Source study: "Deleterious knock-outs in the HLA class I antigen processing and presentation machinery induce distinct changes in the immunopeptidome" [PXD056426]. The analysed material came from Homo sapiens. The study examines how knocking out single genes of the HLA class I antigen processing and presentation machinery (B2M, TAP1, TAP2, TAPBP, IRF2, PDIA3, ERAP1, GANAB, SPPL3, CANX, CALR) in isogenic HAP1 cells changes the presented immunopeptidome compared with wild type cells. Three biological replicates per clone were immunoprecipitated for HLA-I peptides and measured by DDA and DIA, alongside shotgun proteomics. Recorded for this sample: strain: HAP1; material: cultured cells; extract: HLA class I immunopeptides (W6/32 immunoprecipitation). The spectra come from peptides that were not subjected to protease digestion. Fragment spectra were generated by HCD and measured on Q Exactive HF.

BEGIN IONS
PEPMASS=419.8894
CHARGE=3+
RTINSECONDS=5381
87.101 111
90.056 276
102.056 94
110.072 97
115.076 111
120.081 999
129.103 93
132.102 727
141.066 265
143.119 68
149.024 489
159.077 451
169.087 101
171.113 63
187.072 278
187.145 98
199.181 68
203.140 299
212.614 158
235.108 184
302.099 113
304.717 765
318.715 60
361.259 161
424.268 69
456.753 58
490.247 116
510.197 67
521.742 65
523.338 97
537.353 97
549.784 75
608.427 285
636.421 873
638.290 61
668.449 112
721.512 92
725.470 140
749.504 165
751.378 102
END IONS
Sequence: GEDAHKLIDFL [99%]
Modifications: none; Molecular formula: C57H88N14O18; Calculated monoisotopic mass: 1256.6401 Da; Intensity explained: 36%; Cleavages seen: 7 of 10; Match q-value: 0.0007; From protein: Translation initiation factor eIF2 assembly protein (CDC123, O75794); Location: 316-326; Observed mass: 1256.646 Da; Residues whose order the peaks leave open: G1-E2, A4-H5, I8-D9
Labelled peaks: 102.056 = imm E, 110.072 = imm H, 120.081 = imm F, 132.102 = y1, 159.077 = a2, 187.072 = b2, 302.099 = b3, 490.247 = b9²⁺, 510.197 = b5, 638.290 = b6, 751.378 = b7